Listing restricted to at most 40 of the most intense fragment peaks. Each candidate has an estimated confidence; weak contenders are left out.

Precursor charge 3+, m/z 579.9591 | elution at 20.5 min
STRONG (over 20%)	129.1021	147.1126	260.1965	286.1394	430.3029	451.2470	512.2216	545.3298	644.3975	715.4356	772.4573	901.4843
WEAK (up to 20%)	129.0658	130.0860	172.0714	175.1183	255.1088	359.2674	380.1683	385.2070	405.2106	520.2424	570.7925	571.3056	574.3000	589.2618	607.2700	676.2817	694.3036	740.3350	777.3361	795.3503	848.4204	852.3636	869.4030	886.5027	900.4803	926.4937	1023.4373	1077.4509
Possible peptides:
1) KFEDSSTGNGAVDAVIK [99%]
PTMs: none | Formula: C74H120N20O28 | Precursor error: -1.5 ppm | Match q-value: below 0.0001 | Protein match: 2-isopropylmalate synthase (leuA, B2ULC1) | Location: 419-435 | Protein's organism: Akkermansia muciniphila | Measured neutral mass: 1736.855 Da | Order taken from the database: K1-E3
Interpreted peaks: 129.0658 GA internal, 129.1021 y1-H2O, 130.0860 y1-NH3, 147.1126 y1, 172.0714 GN internal, 260.1965 y2, 286.1394 AVD internal, 359.2674 y3, 385.2070 VDAV internal, 405.2106 b3, 430.3029 y4, 512.2216 b10²⁺, 520.2424 b4, 545.3298 y5, 589.2618 b5-H2O, 607.2700 b5, 644.3975 y6, 694.3036 b6, 715.4356 y7, 772.4573 y8, 777.3361 b7-H2O, 795.3503 b7, 852.3636 b8, 886.5027 y9, 926.4937 y10-NH3, 1023.4373 b10, 1077.4509 b11-NH3

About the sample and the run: The sample is from Akkermansia muciniphila ATCC BAA-835. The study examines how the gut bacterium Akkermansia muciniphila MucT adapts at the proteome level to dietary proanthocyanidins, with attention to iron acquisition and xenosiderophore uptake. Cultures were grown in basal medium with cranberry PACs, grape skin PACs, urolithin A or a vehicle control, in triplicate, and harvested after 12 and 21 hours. Recorded for this sample: strain: MucT (ATCC BAA-835); material: cells; medium: basal medium; treatment: vehicle control; time: 12 h. Digestion of the proteins employed trypsin. The measurements used Orbitrap Exploris 480 as the mass spectrometer and HCD for fragmentation.